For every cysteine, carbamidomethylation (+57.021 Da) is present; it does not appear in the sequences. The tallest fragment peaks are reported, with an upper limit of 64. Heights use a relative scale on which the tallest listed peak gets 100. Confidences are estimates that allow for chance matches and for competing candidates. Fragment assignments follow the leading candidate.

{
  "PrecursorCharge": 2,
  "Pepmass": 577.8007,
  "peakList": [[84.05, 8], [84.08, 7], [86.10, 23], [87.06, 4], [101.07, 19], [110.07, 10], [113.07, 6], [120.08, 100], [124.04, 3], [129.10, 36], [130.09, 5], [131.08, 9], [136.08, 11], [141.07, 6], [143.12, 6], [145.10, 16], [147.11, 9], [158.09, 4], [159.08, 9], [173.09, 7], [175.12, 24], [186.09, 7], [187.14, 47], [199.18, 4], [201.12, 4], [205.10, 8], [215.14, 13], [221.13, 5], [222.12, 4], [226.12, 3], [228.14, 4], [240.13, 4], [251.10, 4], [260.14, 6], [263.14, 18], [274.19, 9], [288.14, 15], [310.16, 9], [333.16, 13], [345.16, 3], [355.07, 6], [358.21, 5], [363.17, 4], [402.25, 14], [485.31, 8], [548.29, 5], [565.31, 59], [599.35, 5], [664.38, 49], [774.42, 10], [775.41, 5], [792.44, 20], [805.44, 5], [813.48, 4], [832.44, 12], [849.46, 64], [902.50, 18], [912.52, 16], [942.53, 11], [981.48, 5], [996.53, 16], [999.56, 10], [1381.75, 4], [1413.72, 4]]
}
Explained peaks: {"120.08": "immonium F", "849.46": "y(7)", "565.31": "y(4)", "664.38": "y(5)", "175.12": "y(1)", "792.44": "y(6)", "101.07": "immonium Q", "263.14": "internal-VY", "996.53": "y(8)", "288.14": "b(3)-H2O", "402.25": "y(3)", "333.16": "internal-FGQ", "832.44": "y(7)-NH3", "136.08": "immonium Y", "131.08": "a(2)", "159.08": "b(2)", "274.19": "y(2)", "205.10": "internal-FG", "84.05": "immonium Q-NH3", "186.09": "internal-GQ", "141.07": "b(2)-H2O", "775.41": "y(6)-NH3", "548.29": "y(4)-NH3", "363.17": "b(4)", "228.14": "internal-QV", "158.09": "y(1)-NH3", "345.16": "b(4)-H2O"}
Putative peptide: GTFGQVYQVR 0.99
Mods: none
Calculated monoisotopic mass: 1153.5880 Da
Explained intensity: 60%
Backbone bonds with an ion: 8 of 9
Source protein: non-specific serine/threonine protein kinase (SMACR_02921, A0A8S8ZXD3)
Organism: Sordaria macrospora
Observed mass: 1153.587 Da
Residues the ladder does not order: G1-T2

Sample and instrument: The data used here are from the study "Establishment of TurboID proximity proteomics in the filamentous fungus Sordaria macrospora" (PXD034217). Taxon: Sordaria macrospora. Sample conditions: material: mycelium; medium: Sordaria Westergaard's medium with 50 nM biotin and 40 mg/L arginine; time: 4 days growth; treatment: biotin boost 10 µM, 30 min; extract: biotin affinity purification (Strep-Tactin). Cleaved with trypsin. Acquisition instrument: Q Exactive HF. These are deconvoluted peaks, so an ion of higher charge, the precursor included, can appear at its 1+ m/z.